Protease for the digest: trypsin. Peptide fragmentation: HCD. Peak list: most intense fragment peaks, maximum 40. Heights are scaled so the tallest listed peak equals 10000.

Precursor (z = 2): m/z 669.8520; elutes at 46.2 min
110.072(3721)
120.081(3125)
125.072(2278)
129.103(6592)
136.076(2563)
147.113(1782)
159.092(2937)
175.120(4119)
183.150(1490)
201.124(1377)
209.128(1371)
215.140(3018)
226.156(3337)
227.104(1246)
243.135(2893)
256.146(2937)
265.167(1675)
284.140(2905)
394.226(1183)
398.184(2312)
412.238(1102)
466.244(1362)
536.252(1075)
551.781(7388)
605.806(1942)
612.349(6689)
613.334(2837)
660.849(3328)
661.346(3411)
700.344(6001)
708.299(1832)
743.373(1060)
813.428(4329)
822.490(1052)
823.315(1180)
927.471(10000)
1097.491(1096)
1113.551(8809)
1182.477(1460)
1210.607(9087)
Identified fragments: 120.081: F immonium | 159.092: W immonium | 175.120: y1 | 201.124: internal LS | 209.128: b2-NH3 | 226.156: b2 | 256.146: internal PW-CO | 284.140: internal PW | 394.226: b3-H2O | 398.184: internal PWN | 412.238: b3 | 466.244: y4 | 605.806: y10++ | 660.849: p-H2O++ | 661.346: p-NH3++ | 700.344: y6 | 813.428: y7 | 927.471: y8 | 1113.551: y9 | 1210.607: y10
Rank 1: KPWNLSFSFGR
ID confidence: almost certain, 99%
Next best: none close
Elemental formula: C64H91N17O15
Explained intensity: 59%
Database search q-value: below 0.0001
Observed mass: 1337.689 Da
Residues whose order the peaks leave open: S6-F7, S8-G10
Probably co-isolated: IRVENPIVEMDGDEMTR (3+), giving 536.252: y4 | 612.349: b5 | 708.299: y6 | 822.490: b7 | 1182.477: y10